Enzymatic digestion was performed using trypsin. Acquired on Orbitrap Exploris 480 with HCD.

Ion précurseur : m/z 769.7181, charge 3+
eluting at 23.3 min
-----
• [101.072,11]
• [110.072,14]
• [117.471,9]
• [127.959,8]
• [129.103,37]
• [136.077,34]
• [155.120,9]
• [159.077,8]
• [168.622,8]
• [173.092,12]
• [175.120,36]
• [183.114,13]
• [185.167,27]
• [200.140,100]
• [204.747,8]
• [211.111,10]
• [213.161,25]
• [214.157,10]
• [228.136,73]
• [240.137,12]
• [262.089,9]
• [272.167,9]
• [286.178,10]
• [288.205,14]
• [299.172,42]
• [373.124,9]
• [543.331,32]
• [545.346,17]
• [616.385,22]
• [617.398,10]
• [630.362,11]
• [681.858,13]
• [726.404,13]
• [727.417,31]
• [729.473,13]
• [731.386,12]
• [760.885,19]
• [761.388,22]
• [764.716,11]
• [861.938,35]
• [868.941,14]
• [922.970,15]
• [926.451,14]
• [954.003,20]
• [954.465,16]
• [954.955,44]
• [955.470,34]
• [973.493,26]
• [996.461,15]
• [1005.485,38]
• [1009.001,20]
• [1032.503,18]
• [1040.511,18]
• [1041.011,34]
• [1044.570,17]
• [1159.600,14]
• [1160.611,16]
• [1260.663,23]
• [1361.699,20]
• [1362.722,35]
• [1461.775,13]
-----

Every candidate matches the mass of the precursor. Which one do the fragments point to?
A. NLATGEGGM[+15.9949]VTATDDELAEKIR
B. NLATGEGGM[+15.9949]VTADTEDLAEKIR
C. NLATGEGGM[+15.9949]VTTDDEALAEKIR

Choose C, NLATGEGGM[+15.9949]VTTDDEALAEKIR. How many b and y ions match? 11 for A, 11 for B and 13 for C.

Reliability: 0.99
Fragment ions: y1 = 175.120 | a2 = 200.140 | b2-NH3 = 211.111 | b2 = 228.136 | internal-GGM[+15.9949] = 262.089 | internal-LAT = 286.178 | y2 = 288.205 | b3 = 299.172 | y4 = 545.346 | y5 = 616.385 | y6 = 729.473 | y18(2+) = 954.465 | y19-NH3(2+) = 996.461 | y20(2+) = 1040.511 | y20(2+) iso1 = 1041.011 | y9 = 1044.570 | y10 = 1159.600 | y10 iso1 = 1160.611 | y11 = 1260.663 | y12 = 1361.699